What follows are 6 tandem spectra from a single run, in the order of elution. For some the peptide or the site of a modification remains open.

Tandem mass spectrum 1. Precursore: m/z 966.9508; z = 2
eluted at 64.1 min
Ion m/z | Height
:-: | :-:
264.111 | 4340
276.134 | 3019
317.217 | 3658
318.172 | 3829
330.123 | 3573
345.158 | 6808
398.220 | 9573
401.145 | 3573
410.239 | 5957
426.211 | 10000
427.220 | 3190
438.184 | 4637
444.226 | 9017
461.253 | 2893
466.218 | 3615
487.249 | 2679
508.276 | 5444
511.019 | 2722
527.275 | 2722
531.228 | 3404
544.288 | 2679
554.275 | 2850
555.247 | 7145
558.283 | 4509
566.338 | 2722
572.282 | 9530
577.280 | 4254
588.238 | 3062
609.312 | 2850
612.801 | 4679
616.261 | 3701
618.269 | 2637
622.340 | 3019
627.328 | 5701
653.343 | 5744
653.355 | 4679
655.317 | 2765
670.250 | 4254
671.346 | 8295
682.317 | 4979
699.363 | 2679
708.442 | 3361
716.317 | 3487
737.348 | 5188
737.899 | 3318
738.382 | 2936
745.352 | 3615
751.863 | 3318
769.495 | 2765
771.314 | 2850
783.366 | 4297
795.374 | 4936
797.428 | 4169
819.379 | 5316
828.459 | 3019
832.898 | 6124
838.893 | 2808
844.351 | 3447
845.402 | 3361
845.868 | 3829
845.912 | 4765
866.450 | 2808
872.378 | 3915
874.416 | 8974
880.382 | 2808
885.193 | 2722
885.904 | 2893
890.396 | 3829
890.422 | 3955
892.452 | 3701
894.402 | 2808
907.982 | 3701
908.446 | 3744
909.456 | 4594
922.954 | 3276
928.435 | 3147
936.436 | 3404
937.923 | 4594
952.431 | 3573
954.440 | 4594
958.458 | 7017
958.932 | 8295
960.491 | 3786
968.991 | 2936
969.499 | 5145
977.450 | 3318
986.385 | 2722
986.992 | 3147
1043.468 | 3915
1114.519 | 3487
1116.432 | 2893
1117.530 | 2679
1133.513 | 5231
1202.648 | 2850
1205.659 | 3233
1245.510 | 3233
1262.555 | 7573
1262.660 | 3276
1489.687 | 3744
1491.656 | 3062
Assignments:
| m/z | ion |
|---|---|
| 345.158 | b3 |
| 426.211 | b4-H2O |
| 444.226 | b4 |
| 508.276 | y4 |
| 544.288 | a5 |
| 554.275 | b5-H2O |
| 555.247 | b5-NH3 |
| 572.282 | b5 |
| 653.343 | b6-H2O |
| 671.346 | b6 |
| 682.317 | y5 |
| 745.352 | y12^2 |
| 783.366 | b7-NH3 |
| 819.379 | y6 |
| 844.351 | b14^2 |
| 845.402 | y14^2 |
| 890.422 | y7 |
| 1043.468 | b9 |
| 1114.519 | b10 |
| 1133.513 | y9 |
| 1245.510 | y10-NH3 |
| 1262.555 | y10 |
| 1489.687 | y12 |
ID: WGTVQVENEAHC(pam)DFVK
Estimated confidence: firm

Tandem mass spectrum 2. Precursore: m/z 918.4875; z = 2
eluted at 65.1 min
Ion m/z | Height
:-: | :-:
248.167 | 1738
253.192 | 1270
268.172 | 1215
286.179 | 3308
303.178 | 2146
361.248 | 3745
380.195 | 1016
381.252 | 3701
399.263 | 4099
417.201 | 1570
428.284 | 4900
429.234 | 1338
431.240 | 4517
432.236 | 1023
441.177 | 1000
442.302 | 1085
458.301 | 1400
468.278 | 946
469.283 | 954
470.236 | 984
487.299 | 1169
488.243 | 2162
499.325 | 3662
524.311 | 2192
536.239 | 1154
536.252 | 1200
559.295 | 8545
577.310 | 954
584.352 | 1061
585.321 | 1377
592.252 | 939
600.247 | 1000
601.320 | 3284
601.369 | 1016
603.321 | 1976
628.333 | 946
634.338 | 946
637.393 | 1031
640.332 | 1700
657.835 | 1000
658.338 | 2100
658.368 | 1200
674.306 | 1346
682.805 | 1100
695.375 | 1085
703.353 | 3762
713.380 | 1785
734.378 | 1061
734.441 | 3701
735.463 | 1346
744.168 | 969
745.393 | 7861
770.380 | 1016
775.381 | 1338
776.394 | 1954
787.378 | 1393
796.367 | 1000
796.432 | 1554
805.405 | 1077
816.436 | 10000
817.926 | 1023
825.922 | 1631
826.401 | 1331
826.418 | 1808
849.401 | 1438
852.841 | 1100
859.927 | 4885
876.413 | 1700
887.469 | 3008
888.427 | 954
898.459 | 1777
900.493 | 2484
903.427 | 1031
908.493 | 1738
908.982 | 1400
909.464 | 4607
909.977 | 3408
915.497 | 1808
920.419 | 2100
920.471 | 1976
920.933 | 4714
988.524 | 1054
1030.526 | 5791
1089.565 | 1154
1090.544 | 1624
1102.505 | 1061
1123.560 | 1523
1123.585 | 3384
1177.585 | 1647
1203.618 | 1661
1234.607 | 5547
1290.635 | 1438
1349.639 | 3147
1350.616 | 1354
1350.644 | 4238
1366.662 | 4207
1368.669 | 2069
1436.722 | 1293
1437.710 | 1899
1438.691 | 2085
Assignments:
| m/z | ion |
|---|---|
| 286.179 | b3 |
| 361.248 | y3 |
| 381.252 | b4-H2O |
| 399.263 | b4 |
| 524.311 | y4 |
| 585.321 | b6 |
| 637.393 | y5 |
| 695.375 | b7-H2O |
| 713.380 | b7 |
| 734.441 | y6 |
| 796.432 | b8-H2O |
| 826.418 | y14^2 |
| 908.493 | y7 |
| 909.464 | p-H2O^2 |
| 909.977 | p-NH3^2 |
| 1102.505 | b10 |
| 1123.585 | y9 |
| 1234.607 | y10-NH3 |
| 1349.639 | y11-NH3 |
| 1350.644 | y11-NH3+i |
| 1366.662 | y11 |
| 1437.710 | y12 |
ID: AITIAN(deam)QTNC(pam)PLYITK
Estimated confidence: good
Alternatives: AITIANQ(deam)TNC(pam)PLYITK (speculative)
The fragments leave the site open.

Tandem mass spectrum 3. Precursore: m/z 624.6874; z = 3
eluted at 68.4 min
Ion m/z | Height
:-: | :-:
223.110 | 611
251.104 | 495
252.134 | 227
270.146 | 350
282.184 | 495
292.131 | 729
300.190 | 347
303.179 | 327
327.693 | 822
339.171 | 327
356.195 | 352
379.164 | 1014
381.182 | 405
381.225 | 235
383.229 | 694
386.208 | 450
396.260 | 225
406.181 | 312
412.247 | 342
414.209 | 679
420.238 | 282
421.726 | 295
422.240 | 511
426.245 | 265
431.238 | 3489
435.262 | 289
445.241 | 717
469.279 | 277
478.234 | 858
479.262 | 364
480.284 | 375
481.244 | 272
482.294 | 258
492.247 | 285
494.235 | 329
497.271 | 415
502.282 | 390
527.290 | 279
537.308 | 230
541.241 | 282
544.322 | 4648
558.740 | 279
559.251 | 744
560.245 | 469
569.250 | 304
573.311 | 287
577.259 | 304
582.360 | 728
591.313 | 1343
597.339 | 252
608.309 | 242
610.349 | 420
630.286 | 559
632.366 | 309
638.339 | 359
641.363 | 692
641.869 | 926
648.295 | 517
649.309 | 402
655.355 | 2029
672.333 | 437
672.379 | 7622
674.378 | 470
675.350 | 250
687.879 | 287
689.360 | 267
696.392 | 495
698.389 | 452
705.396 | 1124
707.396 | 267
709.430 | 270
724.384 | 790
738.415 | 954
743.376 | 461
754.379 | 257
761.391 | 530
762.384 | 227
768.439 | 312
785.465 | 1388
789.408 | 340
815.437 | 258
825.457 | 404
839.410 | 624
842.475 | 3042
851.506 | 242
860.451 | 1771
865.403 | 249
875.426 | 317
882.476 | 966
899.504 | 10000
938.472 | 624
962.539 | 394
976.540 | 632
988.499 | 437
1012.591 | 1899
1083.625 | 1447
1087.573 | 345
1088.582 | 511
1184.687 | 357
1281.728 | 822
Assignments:
| m/z | ion |
|---|---|
| 251.104 | SY internal |
| 252.134 | PTA-H2O internal |
| 270.146 | PTA internal |
| 282.184 | b3-H2O |
| 292.131 | YQ internal |
| 300.190 | b3 |
| 303.179 | y2 |
| 356.195 | GGLQ internal |
| 383.229 | PTAL internal |
| 414.209 | y3-NH3 |
| 431.238 | y3 |
| 445.241 | b4-H2O |
| 492.247 | ISYQ internal |
| 497.271 | PTALGG internal |
| 527.290 | y4-NH3 |
| 544.322 | y4 |
| 573.311 | b5-H2O |
| 591.313 | b5 |
| 632.366 | y12-H2O^2 |
| 641.363 | y12^2 |
| 641.869 | y12^2+i |
| 655.355 | y5-NH3 |
| 672.379 | y5 |
| 696.392 | y13-H2O^2 |
| 705.396 | y13^2 |
| 768.439 | y6-NH3 |
| 785.465 | y6 |
| 789.408 | b7 |
| 825.457 | y7-NH3 |
| 842.475 | y7 |
| 860.451 | b8 |
| 882.476 | y8-NH3 |
| 899.504 | y8 |
| 1012.591 | y9 |
| 1083.625 | y10 |
| 1087.573 | b11 |
| 1184.687 | y11 |
| 1281.728 | y12 |
ID: VISYQPTALGGLQLQQR
Estimated confidence: firm

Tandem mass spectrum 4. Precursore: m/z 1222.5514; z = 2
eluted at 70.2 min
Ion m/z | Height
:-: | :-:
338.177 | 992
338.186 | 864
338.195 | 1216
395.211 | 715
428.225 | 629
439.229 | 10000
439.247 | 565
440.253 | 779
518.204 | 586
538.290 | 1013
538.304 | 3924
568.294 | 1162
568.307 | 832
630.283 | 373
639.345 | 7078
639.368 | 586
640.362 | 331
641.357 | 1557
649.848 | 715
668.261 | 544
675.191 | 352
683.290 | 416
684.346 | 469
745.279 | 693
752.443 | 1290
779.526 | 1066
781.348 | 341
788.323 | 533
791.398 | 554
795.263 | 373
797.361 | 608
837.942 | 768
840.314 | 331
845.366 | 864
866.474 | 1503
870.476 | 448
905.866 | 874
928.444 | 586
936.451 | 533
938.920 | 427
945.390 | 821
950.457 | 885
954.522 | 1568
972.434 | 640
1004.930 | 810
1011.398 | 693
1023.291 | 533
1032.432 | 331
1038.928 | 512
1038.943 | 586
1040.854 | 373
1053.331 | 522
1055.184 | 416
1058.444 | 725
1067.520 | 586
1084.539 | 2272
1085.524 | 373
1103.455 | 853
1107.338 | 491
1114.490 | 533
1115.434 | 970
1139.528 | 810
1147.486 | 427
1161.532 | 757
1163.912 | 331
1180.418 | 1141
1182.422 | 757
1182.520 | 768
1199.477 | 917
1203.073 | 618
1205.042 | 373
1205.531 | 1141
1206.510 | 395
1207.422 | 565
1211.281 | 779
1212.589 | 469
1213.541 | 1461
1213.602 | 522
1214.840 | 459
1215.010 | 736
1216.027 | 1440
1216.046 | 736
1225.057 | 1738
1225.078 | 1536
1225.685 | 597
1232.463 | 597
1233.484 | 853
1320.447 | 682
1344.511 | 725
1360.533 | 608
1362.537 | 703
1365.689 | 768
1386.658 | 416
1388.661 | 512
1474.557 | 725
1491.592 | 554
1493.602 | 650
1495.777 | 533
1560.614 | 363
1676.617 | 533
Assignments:
| m/z | ion |
|---|---|
| 338.186 | y2 |
| 439.229 | y3 |
| 538.304 | y4 |
| 639.345 | y5 |
| 752.443 | y6 |
| 866.474 | y7 |
| 1058.444 | b9 |
| 1067.520 | y9-NH3 |
| 1084.539 | y9 |
| 1212.589 | y10 |
| 1213.541 | p-H2O^2 |
| 1213.602 | y10+i |
| 1360.533 | b11 |
| 1386.658 | y11 |
| 1474.557 | b12-NH3 |
| 1491.592 | b12 |
| 1560.614 | b13-H2O |
ID: (fo)-LIEAEDNMNC(pam)QMSNITVTYR
Estimated confidence: tentative

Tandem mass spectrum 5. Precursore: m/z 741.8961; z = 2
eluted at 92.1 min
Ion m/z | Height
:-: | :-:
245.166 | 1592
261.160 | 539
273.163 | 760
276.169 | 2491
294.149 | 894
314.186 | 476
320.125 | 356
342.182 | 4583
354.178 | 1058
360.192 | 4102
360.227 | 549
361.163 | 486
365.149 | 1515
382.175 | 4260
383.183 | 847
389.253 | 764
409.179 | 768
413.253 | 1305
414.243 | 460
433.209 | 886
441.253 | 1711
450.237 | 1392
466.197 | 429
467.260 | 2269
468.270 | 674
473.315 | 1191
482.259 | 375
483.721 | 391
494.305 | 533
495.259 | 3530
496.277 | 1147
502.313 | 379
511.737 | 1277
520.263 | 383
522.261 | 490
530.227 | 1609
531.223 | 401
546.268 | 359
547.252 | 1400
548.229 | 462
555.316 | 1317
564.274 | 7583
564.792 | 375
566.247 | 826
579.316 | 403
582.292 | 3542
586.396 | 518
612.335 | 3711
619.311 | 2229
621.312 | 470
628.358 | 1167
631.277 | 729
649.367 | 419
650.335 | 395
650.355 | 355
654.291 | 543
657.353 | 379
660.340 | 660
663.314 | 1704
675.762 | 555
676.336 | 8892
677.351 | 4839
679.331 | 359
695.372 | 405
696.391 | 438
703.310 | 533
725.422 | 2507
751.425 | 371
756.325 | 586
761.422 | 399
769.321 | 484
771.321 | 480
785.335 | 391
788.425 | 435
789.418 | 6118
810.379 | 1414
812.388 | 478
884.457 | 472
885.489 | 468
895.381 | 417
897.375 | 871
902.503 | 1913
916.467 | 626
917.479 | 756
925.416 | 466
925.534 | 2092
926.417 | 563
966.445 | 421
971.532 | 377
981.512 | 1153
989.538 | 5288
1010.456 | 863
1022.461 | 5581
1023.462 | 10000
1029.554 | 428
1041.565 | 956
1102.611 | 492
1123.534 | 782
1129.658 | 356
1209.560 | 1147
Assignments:
| m/z | ion |
|---|---|
| 276.169 | y2 |
| 360.227 | b3 |
| 389.253 | y3 |
| 473.315 | b4 |
| 586.396 | b5 |
| 654.291 | y6 |
| 769.321 | y7 |
| 897.375 | y9 |
| 1010.456 | y10 |
| 1123.534 | y11 |
ID: VLFLLGADGGC(triox)ITR
Estimated confidence: speculative

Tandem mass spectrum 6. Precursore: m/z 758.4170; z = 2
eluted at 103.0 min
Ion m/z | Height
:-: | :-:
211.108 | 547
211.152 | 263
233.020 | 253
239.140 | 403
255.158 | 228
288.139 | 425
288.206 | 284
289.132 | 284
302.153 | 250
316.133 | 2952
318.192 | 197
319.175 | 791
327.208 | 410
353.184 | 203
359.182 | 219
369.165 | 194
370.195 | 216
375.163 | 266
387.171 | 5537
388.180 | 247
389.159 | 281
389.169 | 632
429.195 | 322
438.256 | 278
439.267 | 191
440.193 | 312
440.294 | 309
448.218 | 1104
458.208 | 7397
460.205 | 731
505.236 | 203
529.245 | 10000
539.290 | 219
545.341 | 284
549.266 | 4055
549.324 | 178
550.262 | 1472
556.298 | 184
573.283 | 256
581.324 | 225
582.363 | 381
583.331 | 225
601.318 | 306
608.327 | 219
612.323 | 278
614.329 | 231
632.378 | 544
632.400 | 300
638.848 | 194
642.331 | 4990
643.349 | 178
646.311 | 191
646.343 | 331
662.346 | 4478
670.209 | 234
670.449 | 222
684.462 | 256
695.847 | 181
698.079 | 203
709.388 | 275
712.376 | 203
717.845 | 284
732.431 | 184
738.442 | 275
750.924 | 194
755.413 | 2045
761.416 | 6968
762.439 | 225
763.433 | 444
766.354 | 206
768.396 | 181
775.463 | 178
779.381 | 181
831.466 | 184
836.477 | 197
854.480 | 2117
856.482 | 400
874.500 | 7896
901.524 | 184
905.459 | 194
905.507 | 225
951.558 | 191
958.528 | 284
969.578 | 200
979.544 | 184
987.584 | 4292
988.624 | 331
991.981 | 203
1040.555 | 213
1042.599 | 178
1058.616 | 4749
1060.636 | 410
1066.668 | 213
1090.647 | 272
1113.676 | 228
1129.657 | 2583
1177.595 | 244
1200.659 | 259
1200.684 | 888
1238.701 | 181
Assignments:
| m/z | ion |
|---|---|
| 288.139 | a2 |
| 316.133 | b2 |
| 319.175 | y3 |
| 369.165 | b3-H2O |
| 387.171 | b3 |
| 440.193 | b4-H2O |
| 448.218 | y4 |
| 458.208 | b4 |
| 529.245 | b5 |
| 549.266 | y5 |
| 642.331 | b6 |
| 662.346 | y6 |
| 755.413 | b7 |
| 761.416 | y7 |
| 836.477 | b8-H2O |
| 854.480 | b8 |
| 856.482 | y8-H2O |
| 874.500 | y8 |
| 969.578 | y9-H2O |
| 987.584 | y9 |
| 1058.616 | y10 |
| 1129.657 | y11 |
| 1200.684 | y12 |
ID: (fo)-C(pam)LAAALIVLTESGR
Estimated confidence: good

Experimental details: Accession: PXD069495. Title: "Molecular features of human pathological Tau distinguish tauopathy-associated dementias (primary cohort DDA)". The sample material stems from Homo sapiens. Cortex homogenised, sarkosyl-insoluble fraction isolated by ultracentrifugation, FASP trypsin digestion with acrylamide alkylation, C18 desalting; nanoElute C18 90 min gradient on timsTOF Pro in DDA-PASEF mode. Protein cleavage by trypsin. MS/MS acquired on timsTOF Pro.